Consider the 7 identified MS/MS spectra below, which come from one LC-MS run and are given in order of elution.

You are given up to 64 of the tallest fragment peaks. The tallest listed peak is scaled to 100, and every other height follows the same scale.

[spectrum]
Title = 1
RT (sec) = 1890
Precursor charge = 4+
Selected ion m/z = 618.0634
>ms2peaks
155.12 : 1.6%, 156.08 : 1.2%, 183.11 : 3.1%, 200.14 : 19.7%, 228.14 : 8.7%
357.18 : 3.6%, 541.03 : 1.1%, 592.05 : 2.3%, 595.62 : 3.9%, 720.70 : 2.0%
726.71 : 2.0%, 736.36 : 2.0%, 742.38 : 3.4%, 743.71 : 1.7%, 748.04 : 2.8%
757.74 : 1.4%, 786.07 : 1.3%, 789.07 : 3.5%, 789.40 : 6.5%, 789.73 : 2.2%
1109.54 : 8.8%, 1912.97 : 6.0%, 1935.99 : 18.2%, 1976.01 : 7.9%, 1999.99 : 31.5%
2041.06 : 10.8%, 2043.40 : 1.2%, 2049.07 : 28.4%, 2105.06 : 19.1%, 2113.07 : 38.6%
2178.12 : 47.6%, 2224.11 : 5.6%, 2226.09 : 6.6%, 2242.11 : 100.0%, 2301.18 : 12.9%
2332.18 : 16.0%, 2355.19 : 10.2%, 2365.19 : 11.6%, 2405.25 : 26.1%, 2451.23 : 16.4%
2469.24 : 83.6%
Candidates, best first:
1) NLELSKFRM[+15.9949]PQPSSGRESPRH - high
Fragment annotation: 156.08 (y1) | 1109.54 (y10) | 595.62 (y15+++) | 1912.97 (y16) | 1999.99 (y17) | 2113.07 (y18) | 2242.11 (y19) | 748.04 (y19+++) | 2355.19 (y20) | 228.14 (b2) | 357.18 (b3) | 1935.99 (y17-CH4SO) | 2049.07 (y18-CH4SO) | 2178.12 (y19-CH4SO) | 2224.11 (y19-H2O) | 200.14 (a2) | 2469.24 (precursor)

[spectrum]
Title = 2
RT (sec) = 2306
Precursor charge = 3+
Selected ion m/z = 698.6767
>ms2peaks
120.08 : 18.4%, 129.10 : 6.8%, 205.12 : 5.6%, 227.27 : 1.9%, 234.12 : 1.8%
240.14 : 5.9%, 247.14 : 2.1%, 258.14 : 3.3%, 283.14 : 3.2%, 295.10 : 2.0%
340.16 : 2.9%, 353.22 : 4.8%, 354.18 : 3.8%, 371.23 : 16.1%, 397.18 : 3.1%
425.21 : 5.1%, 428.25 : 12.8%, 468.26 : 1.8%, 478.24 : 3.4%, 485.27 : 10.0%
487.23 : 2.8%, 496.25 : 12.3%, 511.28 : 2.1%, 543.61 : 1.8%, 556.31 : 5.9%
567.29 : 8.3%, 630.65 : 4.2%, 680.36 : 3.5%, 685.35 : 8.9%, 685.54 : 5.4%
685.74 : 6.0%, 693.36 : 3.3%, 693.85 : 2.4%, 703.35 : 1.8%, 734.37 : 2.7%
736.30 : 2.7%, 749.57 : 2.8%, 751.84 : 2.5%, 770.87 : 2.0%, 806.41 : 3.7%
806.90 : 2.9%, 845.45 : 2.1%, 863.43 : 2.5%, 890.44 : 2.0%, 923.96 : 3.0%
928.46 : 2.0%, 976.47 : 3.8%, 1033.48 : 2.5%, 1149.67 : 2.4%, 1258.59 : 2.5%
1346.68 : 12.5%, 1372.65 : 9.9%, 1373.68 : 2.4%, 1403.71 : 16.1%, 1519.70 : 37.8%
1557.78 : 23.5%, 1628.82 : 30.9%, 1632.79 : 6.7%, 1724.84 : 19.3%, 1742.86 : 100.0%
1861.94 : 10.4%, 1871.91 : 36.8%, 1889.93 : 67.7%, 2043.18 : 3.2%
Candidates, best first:
1) EKLPGQGVHSQGQGPGANFVS - high
Fragment annotation: 205.12 (y2) | 258.14 (b2) | 371.23 (b3) | 1346.68 (b13) | 1403.71 (b14) | 1557.78 (b16) | 1628.82 (b17) | 1742.86 (b18) | 1889.93 (b19) | 240.14 (b2-H2O) | 353.22 (b3-H2O) | 693.36 (b7-NH3) | 693.85 (b14-NH3++) | 770.87 (b16-NH3++) | 1724.84 (b18-H2O) | 863.43 (b18-NH3++) | 1871.91 (b19-H2O) | 1861.94 (a19) | 247.14 (internal FV) | 283.14 (internal PGQ) | 340.16 (internal PGQG) | 487.23 (internal PGANF)

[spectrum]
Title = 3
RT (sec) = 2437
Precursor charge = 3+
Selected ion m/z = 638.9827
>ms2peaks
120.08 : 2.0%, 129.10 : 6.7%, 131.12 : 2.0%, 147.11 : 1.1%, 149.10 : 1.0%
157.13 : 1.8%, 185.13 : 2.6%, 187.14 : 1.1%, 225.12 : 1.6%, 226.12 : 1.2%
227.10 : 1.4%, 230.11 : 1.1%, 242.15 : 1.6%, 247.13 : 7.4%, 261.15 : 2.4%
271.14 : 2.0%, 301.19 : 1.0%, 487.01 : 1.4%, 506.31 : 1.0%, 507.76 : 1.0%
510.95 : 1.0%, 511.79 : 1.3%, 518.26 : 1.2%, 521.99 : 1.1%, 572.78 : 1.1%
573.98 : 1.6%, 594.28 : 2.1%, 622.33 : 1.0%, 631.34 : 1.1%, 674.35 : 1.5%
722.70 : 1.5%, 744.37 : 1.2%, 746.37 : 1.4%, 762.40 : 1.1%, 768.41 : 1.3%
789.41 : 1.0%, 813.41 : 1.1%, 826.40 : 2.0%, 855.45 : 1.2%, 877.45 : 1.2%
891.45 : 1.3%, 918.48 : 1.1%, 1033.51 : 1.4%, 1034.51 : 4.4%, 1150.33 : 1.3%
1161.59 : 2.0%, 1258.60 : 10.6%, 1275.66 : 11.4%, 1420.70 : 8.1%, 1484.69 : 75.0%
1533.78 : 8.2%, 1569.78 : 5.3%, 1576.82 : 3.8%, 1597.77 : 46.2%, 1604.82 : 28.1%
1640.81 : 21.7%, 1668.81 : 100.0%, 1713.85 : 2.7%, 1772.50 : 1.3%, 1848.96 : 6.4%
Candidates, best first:
1) IQDRAGRM[+15.9949]GGEAPELALD - high
Fragment annotation: 247.13 (y2) | 242.15 (b2) | 594.28 (b11++) | 1258.60 (b12) | 1484.69 (b14) | 1597.77 (b15) | 1668.81 (b16) | 891.45 (b17++) | 225.12 (b2-NH3) | 1420.70 (b14-CH4SO) | 1533.78 (b15-CH4SO) | 1604.82 (b16-CH4SO) | 826.40 (b16-NH3++) | 1569.78 (a15) | 1640.81 (a16) | 157.13 (internal LA-CO) | 185.13 (internal LA) | 227.10 (internal PE)

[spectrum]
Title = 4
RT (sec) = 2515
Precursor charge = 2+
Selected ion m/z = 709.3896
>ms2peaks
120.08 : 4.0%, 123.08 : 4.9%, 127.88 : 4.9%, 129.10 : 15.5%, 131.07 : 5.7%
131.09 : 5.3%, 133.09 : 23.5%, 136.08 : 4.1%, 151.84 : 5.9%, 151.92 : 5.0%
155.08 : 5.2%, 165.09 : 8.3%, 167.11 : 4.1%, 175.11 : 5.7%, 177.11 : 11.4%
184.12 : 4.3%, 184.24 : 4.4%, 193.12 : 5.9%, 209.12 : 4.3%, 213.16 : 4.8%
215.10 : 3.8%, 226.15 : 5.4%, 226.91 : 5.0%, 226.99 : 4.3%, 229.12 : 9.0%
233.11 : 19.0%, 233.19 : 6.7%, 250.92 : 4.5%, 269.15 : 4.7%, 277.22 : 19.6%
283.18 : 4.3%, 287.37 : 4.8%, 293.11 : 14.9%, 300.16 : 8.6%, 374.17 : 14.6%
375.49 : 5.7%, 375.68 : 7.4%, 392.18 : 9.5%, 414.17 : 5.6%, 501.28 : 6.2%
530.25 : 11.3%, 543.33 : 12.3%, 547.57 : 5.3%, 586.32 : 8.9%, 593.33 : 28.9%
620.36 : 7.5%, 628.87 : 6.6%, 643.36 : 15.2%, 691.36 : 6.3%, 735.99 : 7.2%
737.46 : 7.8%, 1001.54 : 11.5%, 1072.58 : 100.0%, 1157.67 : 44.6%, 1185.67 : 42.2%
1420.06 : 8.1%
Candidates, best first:
1) GPKFLKSGDAAIVD - high
Fragment annotation: 233.11 (y2) | 155.08 (b2) | 283.18 (b3) | 543.33 (b5) | 1001.54 (b10) | 501.28 (b10++) | 1072.58 (b11) | 1185.67 (b12) | 593.33 (b12++) | 215.10 (y2-H2O) | 1157.67 (a12) | 120.08 (F immonium)

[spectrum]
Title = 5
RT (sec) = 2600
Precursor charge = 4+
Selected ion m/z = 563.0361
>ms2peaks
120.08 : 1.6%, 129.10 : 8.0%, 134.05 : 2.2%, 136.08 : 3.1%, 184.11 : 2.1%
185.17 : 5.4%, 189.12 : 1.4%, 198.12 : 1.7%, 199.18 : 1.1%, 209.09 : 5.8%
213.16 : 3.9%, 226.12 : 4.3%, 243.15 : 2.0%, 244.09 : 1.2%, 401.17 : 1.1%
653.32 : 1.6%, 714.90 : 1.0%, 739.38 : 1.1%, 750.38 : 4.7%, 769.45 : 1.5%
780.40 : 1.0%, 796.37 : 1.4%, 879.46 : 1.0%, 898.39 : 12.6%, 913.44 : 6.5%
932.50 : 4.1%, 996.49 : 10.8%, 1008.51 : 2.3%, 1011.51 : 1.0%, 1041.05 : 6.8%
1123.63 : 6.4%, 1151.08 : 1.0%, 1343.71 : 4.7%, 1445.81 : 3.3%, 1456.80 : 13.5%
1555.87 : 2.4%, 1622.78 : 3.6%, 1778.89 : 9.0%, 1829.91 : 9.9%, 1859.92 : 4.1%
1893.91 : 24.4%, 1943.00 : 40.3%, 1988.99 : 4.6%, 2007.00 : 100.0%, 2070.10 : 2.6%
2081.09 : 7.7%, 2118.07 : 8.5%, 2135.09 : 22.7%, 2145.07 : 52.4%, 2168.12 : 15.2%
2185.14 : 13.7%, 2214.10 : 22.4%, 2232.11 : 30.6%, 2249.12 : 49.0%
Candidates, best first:
1) NKIDRPEAISEERLREM[+15.9949]F - high
Fragment annotation: 996.49 (y7) | 1622.78 (y13) | 1778.89 (y14) | 1893.91 (y15) | 2007.00 (y16) | 2135.09 (y17) | 243.15 (b2) | 932.50 (y7-CH4SO) | 1829.91 (y15-CH4SO) | 1943.00 (y16-CH4SO) | 1988.99 (y16-H2O) | 2118.07 (y17-NH3) | 226.12 (b2-NH3) | 120.08 (F immonium)
Likely also present: VLYPHEPTAV [z=2] - 189.12 (y2) | 213.16 (b2) | 653.32 (y6) | 739.38 (b6) | 750.38 (y7) | 913.44 (y8) | 1008.51 (b9)

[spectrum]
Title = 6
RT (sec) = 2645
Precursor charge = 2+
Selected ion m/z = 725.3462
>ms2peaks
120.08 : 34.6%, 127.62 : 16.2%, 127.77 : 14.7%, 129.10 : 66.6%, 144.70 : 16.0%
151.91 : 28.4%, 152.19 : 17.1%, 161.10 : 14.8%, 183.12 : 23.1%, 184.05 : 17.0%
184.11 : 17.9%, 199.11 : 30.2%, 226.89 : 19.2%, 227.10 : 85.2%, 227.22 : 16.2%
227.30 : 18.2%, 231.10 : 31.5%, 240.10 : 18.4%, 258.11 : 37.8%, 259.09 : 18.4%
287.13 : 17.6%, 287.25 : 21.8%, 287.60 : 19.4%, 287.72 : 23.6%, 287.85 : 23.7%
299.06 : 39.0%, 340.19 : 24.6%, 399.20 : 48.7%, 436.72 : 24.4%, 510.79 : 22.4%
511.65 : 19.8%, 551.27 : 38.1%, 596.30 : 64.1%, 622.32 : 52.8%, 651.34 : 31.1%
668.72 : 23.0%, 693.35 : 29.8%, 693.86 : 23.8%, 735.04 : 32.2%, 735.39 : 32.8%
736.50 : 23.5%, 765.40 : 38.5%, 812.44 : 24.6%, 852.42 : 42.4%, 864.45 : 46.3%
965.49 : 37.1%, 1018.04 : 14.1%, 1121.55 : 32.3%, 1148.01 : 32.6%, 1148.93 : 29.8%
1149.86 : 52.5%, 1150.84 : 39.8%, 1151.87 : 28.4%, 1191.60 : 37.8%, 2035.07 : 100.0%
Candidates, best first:
1) EEPELSGGPPHITS - high
Fragment annotation: 651.34 (y6) | 765.40 (y8) | 852.42 (y9) | 965.49 (y10) | 1191.60 (y12) | 596.30 (y12++) | 259.09 (b2) | 231.10 (a2)

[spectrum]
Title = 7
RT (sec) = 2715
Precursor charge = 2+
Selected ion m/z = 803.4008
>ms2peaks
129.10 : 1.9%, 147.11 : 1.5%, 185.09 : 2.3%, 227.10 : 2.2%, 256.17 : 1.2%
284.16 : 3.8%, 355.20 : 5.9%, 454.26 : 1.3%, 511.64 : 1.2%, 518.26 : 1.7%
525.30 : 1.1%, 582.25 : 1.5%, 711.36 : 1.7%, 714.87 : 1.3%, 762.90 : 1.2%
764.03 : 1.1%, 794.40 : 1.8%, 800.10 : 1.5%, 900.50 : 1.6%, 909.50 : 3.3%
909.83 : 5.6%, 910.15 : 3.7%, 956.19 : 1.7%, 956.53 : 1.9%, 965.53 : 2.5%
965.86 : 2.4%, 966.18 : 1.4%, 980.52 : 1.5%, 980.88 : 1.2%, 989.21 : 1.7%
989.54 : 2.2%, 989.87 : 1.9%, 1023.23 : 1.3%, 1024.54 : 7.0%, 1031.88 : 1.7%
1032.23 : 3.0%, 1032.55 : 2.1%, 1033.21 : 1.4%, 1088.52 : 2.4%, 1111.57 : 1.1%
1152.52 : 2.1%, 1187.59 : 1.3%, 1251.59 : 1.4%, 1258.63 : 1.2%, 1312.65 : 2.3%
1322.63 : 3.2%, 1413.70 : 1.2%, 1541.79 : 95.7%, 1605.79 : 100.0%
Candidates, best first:
1) [+42.0106]-AAVAVAVREDSGSGM[+15.9949]K - high
Fragment annotation: 147.11 (y1) | 582.25 (y6) | 1152.52 (y11) | 1251.59 (y12) | 1322.63 (y13) | 711.36 (y14++) | 185.09 (b2) | 284.16 (b3) | 355.20 (b4) | 454.26 (b5) | 525.30 (b6) | 1024.54 (b10) | 1111.57 (b11) | 1312.65 (b14) | 129.10 (y1-H2O) | 518.26 (y6-CH4SO) | 1187.59 (y12-CH4SO) | 256.17 (a3) | 794.40 (precursor-H2O++) | 1605.79 (precursor)

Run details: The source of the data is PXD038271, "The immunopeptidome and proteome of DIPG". The sample was prepared from Homo sapiens. Cell pellets lysed in IGEPAL buffer; serial immunoaffinity capture (BB7.2 then W6/32); acid elution, 5 kDa filter, C18 desalting, iRT spike; nanoLC-MS/MS on Q Exactive Plus, DDA, HCD. Recorded for this sample: strain: SU-DIPG35; material: cultured cells; health: diffuse intrinsic pontine glioma; medium: tumor stem medium; extract: HLA-A2 peptide pull-down (BB7.2); method: Q Exactive Plus, nanoLC-MS/MS DDA. The peptides were not produced by a protease digestion step.